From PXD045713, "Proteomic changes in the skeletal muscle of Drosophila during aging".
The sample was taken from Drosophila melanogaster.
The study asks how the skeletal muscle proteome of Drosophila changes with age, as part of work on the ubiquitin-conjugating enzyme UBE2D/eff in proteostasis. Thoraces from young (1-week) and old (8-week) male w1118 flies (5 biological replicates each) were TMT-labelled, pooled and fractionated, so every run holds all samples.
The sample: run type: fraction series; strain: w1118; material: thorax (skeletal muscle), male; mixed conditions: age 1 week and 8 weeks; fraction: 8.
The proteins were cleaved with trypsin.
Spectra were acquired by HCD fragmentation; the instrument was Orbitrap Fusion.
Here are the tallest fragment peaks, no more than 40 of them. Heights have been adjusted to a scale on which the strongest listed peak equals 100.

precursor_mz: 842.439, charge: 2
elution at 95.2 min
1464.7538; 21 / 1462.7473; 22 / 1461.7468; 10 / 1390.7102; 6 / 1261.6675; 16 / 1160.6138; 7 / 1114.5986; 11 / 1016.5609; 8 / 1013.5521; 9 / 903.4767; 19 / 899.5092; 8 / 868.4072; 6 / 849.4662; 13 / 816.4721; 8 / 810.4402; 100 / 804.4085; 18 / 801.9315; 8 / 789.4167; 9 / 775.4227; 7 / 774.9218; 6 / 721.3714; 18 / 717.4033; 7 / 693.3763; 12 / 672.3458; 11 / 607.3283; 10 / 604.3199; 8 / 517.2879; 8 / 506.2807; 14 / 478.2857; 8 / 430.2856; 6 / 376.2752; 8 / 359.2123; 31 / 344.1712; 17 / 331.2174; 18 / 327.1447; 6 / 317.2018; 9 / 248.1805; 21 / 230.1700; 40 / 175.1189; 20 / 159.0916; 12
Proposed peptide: [TMT6plex]-EFTNM[Oxidation]VISGVWR
Reliability: 99%
Modified residues: a TMT 6/10/11-plex tag on the N-terminus and oxidation on M5; Chemical formula: C73[13C]4H119N18[15N]O21S; Share of listed intensity explained: 73%; Bonds covered: 9 of 11; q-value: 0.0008; Protein match: Glucose-6-phosphate isomerase (Pgi, P52029); Residues: 136-147; Measured neutral mass: 1682.863 Da; Residues the ladder does not order: G9-W11
Peak annotations: 159.09: immonium W, 175.12: y1, 230.17: cleaved tag, 331.22: a1, 344.17: y2-NH3, 359.21: b1, 478.29: a2, 506.28: b2, 517.29: y4, 604.32: y5, 607.33: b3, 693.38: a4, 717.40: y6, 721.37: b4, 804.41: b5-CH4SO, 810.44: p-CH4SO^2, 816.47: y7, 868.41: b5, 899.51: y8-CH4SO, 903.48: b6-CH4SO, 1013.55: y9-CH4SO, 1016.56: b7-CH4SO, 1114.60: y10-CH4SO, 1160.61: b9-CH4SO, 1261.67: y11-CH4SO